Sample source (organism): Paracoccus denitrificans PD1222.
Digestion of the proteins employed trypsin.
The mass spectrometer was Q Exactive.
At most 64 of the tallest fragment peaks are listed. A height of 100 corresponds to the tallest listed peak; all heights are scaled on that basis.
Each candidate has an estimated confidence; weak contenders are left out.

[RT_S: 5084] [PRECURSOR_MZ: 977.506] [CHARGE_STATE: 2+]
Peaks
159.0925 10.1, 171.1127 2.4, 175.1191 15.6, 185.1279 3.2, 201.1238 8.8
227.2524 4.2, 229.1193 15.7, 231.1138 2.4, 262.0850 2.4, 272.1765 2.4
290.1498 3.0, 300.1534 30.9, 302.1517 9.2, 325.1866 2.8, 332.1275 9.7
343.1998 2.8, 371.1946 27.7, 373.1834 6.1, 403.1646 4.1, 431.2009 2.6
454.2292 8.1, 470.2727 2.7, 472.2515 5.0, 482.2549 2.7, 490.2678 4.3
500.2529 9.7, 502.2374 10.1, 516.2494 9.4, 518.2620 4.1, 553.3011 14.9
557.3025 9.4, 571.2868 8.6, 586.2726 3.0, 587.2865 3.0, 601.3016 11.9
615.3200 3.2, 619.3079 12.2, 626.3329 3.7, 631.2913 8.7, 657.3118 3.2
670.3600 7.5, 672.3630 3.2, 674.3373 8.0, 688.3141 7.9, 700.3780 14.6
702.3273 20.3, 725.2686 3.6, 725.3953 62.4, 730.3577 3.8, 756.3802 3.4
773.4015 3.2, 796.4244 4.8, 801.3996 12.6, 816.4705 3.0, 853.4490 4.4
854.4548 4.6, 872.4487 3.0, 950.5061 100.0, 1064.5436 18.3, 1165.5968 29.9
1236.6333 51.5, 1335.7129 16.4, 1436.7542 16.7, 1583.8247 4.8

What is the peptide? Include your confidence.
DIAAFTVATNPGAPAGPLDR
ID confidence: almost certain

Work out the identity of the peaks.
* 175.1191 = y1
* 290.1498 = y2
* 557.3025 = y5
* 725.3953 = y7
* 796.4244 = y8
* 853.4490 = y9
* 950.5061 = y10
* 1064.5436 = y11
* 1165.5968 = y12
* 1236.6333 = y13
* 1335.7129 = y14
* 1436.7542 = y15
* 1583.8247 = y16
* 229.1193 = b2
* 300.1534 = b3
* 371.1946 = b4
* 518.2620 = b5
* 619.3079 = b6
* 854.4548 = y18-H2O++
* 500.2529 = b5-H2O
* 601.3016 = b6-H2O
* 700.3780 = b7-H2O
* 872.4487 = b9-H2O
* 201.1238 = a2
* 343.1998 = a4
* 490.2678 = a5
* 171.1127 = internal VA
* 185.1279 = internal IA

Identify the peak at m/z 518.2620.
m/z 518.2620 is b5: the first 5 residues (DIAAF), charge 1+.

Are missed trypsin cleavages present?
No missed cleavages.